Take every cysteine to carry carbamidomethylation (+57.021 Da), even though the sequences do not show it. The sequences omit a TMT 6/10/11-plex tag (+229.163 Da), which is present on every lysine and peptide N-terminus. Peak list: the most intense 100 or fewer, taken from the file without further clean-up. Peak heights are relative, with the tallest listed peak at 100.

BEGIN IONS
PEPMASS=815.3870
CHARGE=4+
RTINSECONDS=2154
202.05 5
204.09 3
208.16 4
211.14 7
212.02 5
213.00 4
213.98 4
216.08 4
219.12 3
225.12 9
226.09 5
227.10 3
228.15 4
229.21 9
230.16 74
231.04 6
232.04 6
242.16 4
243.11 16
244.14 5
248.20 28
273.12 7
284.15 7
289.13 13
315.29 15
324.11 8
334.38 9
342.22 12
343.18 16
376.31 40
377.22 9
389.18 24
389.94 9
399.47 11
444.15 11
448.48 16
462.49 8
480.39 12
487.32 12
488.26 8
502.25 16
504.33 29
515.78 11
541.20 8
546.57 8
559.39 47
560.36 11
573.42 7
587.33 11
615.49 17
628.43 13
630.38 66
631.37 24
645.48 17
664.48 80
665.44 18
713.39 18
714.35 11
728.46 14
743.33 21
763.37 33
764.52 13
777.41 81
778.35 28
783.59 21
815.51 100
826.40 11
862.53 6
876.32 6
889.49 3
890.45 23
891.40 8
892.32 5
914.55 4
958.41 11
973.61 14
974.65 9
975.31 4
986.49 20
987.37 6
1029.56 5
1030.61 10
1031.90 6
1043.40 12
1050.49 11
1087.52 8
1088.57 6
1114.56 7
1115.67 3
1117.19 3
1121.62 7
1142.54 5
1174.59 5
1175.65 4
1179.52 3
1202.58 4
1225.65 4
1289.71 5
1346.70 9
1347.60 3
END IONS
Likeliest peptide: ITDAM[Oxidation]ICAGGSGASSCQGDSGGPLVCQK (confident, 99%)
PTMs: oxidation on M5
Formula: C125[13C]8H222N36[15N]2O48S4
Theoretical neutral mass: 3257.5191 Da
Precursor mass error: -0.1 ppm
Explained intensity: 47%
Bonds covered: 17 of 27
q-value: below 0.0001
Order not shown by the fragments: T2-D3, G9-Q17, P23-L24
Peaks accounted for: y1 +K = 376.31; y2 +Q = 504.33; y3 +C = 664.48; y4 +V = 763.37; y6 +PL = 973.61; y7 +G = 1030.61; y7++ = 515.78; y8 +G = 1087.52; y9 +S = 1174.59; y10 +D = 1289.71; y10++ = 645.48; y11 +G = 1346.70; b1 +I = 343.18; b3 +TD = 559.39; b4 +A = 630.38; b5 +M[Oxidation] = 777.41; b6 +I = 890.45; b7 +C = 1050.49; b8 +A = 1121.62; a1 = 315.29; a6 = 862.53; y2-NH3 or y6++ = 487.32; y1 13C = 377.22; b3 13C = 560.36; b4 13C = 631.37; y3 13C = 665.44; y4 13C = 764.52; b5 13C = 778.35; b6 13C = 891.40; y6 13C = 974.65; y8 13C = 1088.57; y9 13C = 1175.65; y11 13C = 1347.60

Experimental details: The analysed material came from Mus musculus. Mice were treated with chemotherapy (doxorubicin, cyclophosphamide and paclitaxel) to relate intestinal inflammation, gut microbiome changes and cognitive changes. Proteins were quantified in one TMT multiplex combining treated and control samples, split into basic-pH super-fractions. Protein reduced, alkylated, chloroform/methanol extracted, trypsin digested, TMT 10-plex labelled and pooled; high-pH reversed-phase fractionation into 18 super-fractions; nanoLC C18 on Orbitrap Eclipse with SPS-MS3 reporter quantification. Digested with trypsin. Data acquired on Orbitrap Eclipse. Fragment m/z values are accurate only to about 0.5.